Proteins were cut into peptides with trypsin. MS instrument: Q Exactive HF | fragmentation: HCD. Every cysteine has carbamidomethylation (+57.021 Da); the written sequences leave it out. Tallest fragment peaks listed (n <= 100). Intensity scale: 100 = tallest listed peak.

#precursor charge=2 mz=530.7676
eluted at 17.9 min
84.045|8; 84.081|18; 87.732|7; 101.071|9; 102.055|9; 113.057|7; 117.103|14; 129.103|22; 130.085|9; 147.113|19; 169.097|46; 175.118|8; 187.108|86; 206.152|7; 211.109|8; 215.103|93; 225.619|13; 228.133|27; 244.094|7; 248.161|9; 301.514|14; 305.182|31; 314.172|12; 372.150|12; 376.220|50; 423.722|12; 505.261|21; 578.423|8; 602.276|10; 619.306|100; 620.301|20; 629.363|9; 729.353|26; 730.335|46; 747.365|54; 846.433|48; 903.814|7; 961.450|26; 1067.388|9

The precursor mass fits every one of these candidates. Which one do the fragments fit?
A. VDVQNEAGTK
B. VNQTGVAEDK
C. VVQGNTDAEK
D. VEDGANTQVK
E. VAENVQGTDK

A, which is VDVQNEAGTK. b and y ion matches: 12 for A, 2 for B, 2 for C, 2 for D and 2 for E.

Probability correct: 0.99
Fragment ions: y1 147.113, y2 248.161, y3 305.182, y4 376.220, y5 505.261, y6 619.306, y7 747.365, y8 846.433, y8++ 423.722, y9 961.450, b2 215.103, b3 314.172, y1-H2O 129.103, y1-NH3 130.085, y6-NH3 602.276, y7-H2O 729.353, y7-NH3 730.335, a2 187.108, int(VQ) 228.133, int(NE) 244.094, int(QNE) 372.150, imm. E-H2O 84.045, imm. K-NH3 84.081, imm. Q 101.071, imm. E 102.055